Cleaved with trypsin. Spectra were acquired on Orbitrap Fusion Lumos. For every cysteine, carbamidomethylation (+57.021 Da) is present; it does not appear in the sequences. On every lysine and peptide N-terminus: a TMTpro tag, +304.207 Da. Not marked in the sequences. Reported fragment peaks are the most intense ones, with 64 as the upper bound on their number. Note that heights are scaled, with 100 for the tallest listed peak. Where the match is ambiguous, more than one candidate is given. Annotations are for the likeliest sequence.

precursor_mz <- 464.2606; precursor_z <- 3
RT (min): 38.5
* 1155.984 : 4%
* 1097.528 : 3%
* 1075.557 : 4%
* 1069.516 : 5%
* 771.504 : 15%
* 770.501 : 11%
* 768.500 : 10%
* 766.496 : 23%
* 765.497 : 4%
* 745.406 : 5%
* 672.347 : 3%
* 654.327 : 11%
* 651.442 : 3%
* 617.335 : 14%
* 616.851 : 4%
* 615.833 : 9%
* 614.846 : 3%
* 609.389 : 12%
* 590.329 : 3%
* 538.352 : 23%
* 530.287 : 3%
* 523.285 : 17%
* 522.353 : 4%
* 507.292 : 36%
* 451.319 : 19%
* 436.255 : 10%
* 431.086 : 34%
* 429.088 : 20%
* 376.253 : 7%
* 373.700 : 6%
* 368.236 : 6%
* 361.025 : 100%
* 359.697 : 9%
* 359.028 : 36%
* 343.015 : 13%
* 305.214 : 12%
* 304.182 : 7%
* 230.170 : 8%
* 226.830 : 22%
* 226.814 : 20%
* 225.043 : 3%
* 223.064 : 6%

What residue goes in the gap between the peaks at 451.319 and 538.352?
The spacing of 87.033 matches serine (S), whose residue mass is 87.032.

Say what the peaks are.
507.292 b2, 538.352 y2, 451.319 y1, 609.389 y3, 305.214 whole tag, 654.327 b3, 436.255 b1, 590.329 b3-CH4SO

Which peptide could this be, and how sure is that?
MAM(ox)QASK (confident, 98%)

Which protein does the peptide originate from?
RNA signal recognition particle (ybaA, Q6MH99), residues 23 to 29.

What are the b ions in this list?
b1, b2 and b3.

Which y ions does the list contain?
y1, y2 and y3.